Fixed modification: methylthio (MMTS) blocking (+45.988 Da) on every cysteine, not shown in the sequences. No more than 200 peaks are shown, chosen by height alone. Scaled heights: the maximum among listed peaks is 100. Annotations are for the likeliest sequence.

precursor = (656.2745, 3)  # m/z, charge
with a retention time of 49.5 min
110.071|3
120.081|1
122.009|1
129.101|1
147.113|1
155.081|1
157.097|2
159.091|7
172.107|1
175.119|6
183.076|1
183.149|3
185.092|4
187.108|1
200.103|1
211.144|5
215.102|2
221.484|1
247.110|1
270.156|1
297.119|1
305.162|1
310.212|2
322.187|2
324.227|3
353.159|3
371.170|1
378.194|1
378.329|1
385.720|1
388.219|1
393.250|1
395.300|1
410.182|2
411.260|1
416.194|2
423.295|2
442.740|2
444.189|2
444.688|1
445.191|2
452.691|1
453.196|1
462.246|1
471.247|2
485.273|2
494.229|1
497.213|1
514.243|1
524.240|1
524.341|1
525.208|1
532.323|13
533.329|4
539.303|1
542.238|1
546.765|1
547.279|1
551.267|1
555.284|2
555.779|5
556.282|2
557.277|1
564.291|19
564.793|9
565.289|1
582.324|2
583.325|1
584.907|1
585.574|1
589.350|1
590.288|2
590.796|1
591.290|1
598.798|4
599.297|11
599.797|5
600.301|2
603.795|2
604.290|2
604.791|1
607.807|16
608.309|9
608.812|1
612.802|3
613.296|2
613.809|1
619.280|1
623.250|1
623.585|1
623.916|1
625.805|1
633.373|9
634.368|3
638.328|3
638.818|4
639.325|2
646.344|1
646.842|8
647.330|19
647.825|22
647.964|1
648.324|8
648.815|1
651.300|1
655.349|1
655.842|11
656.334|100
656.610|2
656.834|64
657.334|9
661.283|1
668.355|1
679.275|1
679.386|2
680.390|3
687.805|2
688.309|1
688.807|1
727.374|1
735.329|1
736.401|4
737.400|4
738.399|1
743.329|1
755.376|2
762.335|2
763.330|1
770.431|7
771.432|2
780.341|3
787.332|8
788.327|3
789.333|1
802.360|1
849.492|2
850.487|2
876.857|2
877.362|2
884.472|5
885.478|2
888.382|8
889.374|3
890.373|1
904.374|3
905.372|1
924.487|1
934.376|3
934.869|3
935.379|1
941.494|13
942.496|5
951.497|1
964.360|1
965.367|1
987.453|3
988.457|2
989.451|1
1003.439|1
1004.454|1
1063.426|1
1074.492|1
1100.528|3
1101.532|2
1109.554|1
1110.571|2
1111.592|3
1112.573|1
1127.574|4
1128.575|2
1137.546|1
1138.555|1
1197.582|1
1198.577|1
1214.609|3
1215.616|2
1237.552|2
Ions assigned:
- 110.071: imm H
- 175.119: y1
- 187.108: a2
- 215.102: b2
- 270.156: y4++
- 378.194: y6++
- 452.691: y7++
- 453.196: y7++ isotope
- 539.303: y4
- 584.907: y14+++
- 619.280: y10++
- 623.250: y15+++
- 623.585: y15+++ isotope
- 623.916: y15+++ 2nd isotope
- 687.805: y11++
- 688.309: y11++ isotope
- 688.807: y11++ 2nd isotope
- 743.329: y12-NH3++
- 755.376: y6
- 802.360: y13++
- 876.857: y14++
- 877.362: y14++ isotope
- 904.374: y7
- 905.372: y7 isotope
- 934.376: y15++
- 964.360: b8
- 965.367: b8 isotope
- 1003.439: y8
- 1063.426: b9
- 1237.552: y10
Possible identities:
  VDCTQHYAVCSEHQVR, probability 90%
Modified residues: only the fixed ones
Calculated mass: 1965.7954 Da
Protein match: protein disulfide-isomerase (Txndc5, A0ABK0M279)
Taxon: Rattus norvegicus
Precursor neutral mass: 1965.802 Da
Stretches of unproven order: T4-Q5, Y7-A8, S11-E12, H13-V15
Further peaks fit a co-eluting peptide: QAGGFLGPPPPSGK, charge 2, m/z 655.35; its peaks: y1 147.113, b2 200.103, y4 388.219, y5 485.273, y6 582.324, y8 736.401

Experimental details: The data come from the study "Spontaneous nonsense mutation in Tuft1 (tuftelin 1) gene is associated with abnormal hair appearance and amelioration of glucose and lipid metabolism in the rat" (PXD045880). organism=Rattus norvegicus. The digestion used trypsin. Peptides were fragmented with HCD and the spectra were recorded on Orbitrap Exploris 480.